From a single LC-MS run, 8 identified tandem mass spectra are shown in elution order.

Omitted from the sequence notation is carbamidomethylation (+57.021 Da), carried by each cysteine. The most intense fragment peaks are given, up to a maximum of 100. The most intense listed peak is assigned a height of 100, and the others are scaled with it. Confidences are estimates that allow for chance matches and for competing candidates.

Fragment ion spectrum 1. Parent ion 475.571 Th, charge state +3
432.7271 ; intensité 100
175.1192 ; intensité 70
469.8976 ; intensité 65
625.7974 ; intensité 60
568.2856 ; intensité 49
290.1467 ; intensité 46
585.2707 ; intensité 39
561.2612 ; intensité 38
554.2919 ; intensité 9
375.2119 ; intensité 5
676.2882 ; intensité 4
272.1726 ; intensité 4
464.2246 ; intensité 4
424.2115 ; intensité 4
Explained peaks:
- 175.1192: y1
- 290.1467: y2
- 375.2119: b6²⁺
- 424.2115: b7-NH3²⁺
- 432.7271: b7²⁺
- 469.8976: precursor-NH3³⁺
- 561.2612: y5
- 568.2856: b10²⁺
- 585.2707: y10²⁺
- 625.7974: b11²⁺
- 676.2882: y6
ID: VRHRAEDAAEDR (0.90)
Cleavages seen: 5 of 11 | Precursor neutral mass: 1423.691 Da

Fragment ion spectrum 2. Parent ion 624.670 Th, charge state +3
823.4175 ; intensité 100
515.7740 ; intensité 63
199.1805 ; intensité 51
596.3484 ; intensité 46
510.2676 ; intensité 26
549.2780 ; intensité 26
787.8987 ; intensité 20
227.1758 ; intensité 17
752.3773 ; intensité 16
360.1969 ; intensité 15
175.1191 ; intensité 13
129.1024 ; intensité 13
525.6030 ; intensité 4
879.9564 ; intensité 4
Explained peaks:
- 175.1191: y1
- 199.1805: a2
- 227.1758: b2
- 360.1969: y3
- 515.7740: y9²⁺
- 525.6030: y14³⁺
- 549.2780: y15³⁺
- 752.3773: y13²⁺
- 787.8987: y14²⁺
- 823.4175: y15²⁺
- 879.9564: y16²⁺
ID: IIAATKEDLRQSADQGR (0.90)
Cleavages seen: 7 of 16 | Precursor neutral mass: 1870.988 Da

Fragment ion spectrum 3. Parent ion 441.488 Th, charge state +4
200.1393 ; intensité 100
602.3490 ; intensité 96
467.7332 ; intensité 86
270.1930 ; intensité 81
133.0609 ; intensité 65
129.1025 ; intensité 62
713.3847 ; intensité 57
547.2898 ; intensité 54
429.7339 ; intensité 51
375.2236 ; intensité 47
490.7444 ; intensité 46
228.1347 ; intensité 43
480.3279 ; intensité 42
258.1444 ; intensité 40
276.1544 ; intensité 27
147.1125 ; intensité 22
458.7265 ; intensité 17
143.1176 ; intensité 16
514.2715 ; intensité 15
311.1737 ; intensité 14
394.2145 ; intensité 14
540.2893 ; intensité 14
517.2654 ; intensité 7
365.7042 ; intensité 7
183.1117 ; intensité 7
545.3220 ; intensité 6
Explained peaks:
- 129.1025: y1-H2O
- 147.1125: y1
- 228.1347: int. AGV
- 258.1444: y2-H2O
- 276.1544: y2
- 365.7042: y7²⁺
- 375.2236: y3
- 458.7265: b9-H2O²⁺
- 467.7332: b9²⁺
- 517.2654: b10²⁺
- 545.3220: y5
- 602.3490: y6
- 713.3847: y7-NH3
ID: HTKPNPMAGVQGGIVEK (0.90)
Cleavages seen: 7 of 16 | Precursor neutral mass: 1761.923 Da

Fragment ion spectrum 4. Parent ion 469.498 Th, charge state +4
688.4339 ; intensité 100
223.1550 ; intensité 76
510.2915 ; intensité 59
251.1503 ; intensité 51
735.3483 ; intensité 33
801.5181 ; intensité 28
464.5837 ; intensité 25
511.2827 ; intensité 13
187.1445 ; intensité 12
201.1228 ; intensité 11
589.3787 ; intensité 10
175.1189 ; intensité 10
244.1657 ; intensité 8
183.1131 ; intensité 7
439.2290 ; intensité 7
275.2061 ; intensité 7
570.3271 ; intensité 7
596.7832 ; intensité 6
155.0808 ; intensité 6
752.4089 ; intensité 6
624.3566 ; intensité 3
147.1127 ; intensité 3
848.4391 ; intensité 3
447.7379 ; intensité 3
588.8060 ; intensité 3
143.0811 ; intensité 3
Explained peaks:
- 147.1127: y1
- 183.1131: b2-NH3
- 275.2061: y2
- 570.3271: b5
- 596.7832: y11²⁺
- 735.3483: y6
- 848.4391: y7
ID: AKLEQIGADTITDEDKK (0.90)
Cleavages seen: 6 of 16 | Precursor neutral mass: 1873.963 Da

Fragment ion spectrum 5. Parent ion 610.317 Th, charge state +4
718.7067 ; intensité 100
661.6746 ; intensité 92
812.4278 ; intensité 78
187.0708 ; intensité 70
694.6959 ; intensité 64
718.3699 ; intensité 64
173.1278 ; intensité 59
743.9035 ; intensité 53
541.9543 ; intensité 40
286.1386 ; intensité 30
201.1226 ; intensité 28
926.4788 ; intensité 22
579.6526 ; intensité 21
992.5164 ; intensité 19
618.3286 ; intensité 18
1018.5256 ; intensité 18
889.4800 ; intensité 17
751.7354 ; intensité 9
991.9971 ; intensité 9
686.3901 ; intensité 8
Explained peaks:
- 187.0708: b2
- 286.1386: b3
- 541.9543: y14³⁺
- 579.6526: y15³⁺
- 661.6746: y17³⁺
- 686.3901: y12²⁺
- 694.6959: y18³⁺
- 718.3699: y19³⁺
- 718.7067: y19³⁺ isotope
- 743.9035: y13²⁺
- 812.4278: y14²⁺
- 926.4788: y16²⁺
- 991.9971: y17²⁺
ID: GEVAVMDIHDETGKVIVEQGRR (0.90)
Cleavages seen: 9 of 21 | Precursor neutral mass: 2437.239 Da

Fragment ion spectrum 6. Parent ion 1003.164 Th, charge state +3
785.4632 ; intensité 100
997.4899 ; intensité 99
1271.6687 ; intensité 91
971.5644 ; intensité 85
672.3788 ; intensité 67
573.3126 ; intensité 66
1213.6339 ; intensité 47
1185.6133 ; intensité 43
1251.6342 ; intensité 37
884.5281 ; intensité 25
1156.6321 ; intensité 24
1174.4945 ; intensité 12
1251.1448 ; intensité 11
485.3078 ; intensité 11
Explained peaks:
- 573.3126: y6
- 672.3788: y7
- 785.4632: y8
- 884.5281: y9
- 971.5644: y10
- 997.4899: precursor-NH3³⁺
- 1174.4945: b10
- 1185.6133: y23²⁺
- 1271.6687: y13
ID: NTYQMHNEGVLSAYKDNASVIVGNVAGR (0.90)
Cleavages seen: 8 of 27 | Precursor neutral mass: 3006.470 Da

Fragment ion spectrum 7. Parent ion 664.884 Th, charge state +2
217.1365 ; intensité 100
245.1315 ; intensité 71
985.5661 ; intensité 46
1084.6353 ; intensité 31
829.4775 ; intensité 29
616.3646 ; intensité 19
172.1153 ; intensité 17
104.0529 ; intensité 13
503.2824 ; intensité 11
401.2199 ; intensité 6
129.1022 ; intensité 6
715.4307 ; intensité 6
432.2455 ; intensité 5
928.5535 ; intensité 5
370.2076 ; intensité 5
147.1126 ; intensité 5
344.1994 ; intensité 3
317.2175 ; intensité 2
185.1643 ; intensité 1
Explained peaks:
- 104.0529: imm. M
- 129.1022: y1-H2O
- 147.1126: y1
- 217.1365: a2
- 245.1315: b2
- 317.2175: y3
- 344.1994: b3
- 370.2076: int. VGVN
- 401.2199: b4
- 432.2455: y4
- 503.2824: y5
- 616.3646: y6
- 715.4307: y7
- 829.4775: y8
- 928.5535: y9
- 985.5661: y10
- 1084.6353: y11
ID: MLVGVNVLADAVK (0.99)
Cleavages seen: 10 of 12 | Precursor neutral mass: 1327.753 Da

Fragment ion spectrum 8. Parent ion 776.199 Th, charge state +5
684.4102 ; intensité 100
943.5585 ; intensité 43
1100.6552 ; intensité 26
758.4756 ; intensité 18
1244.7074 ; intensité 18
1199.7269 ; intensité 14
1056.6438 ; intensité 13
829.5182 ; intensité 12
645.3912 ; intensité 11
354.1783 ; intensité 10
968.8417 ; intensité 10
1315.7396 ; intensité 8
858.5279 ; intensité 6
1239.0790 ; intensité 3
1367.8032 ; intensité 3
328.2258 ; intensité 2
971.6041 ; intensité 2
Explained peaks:
- 328.2258: b3
- 645.3912: y6
- 758.4756: y7
- 829.5182: y8
- 943.5585: y9
- 968.8417: y28³⁺
- 1056.6438: y10
- 1244.7074: y12
- 1315.7396: y13
ID: TLIEQCDIPVFHDDQHGTAIVTAAGMINALEIAGKK (0.90)
Cleavages seen: 9 of 35 | Precursor neutral mass: 3875.959 Da
Probable co-eluting peptide: ANPAVEIIDLLKEK [z=2] - b4 354.1783, y7 858.5279, y9 1100.6552, y10 1199.7269

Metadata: Sample organism: Pseudomonas putida KT2440. Peptides were generated by digestion with trypsin. Mass spectrometer: LTQ Orbitrap XL.